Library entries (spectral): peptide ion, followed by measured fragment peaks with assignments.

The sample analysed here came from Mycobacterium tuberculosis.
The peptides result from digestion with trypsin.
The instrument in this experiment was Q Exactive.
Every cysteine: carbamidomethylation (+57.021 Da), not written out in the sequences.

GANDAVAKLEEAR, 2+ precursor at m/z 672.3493
#1 146.815: 143
#2 155.082: 126
#3 158.092: 186 y1-NH3
#4 159.076: 127
#5 172.557: 155
#6 174.293: 131
#7 175.119: 999 y1
#8 185.129: 179
#9 186.087: 172
#10 215.027: 136
#11 215.075: 589
#12 229.116: 392
#13 230.079: 227
#14 232.139: 302
#15 246.154: 324 y2
#16 254.151: 146
#17 258.107: 175
#18 272.178: 125
#19 285.158: 223
#20 311.207: 129
#21 328.192: 177
#22 342.202: 281
#23 356.196: 497
#24 358.138: 162 b4
#25 384.147: 143
#26 414.244: 159
#27 424.251: 251
#28 429.172: 158 b5
#29 441.277: 280
#30 504.235: 299 y4
#31 617.321: 295 y5
#32 655.350: 163
#33 685.378: 161
#34 720.374: 344
#35 745.419: 234 y6
#36 784.375: 252
#37 816.456: 701 y7
#38 817.410: 251
#39 915.541: 433 y8
#40 916.523: 205
#41 930.472: 263
Probability: 99%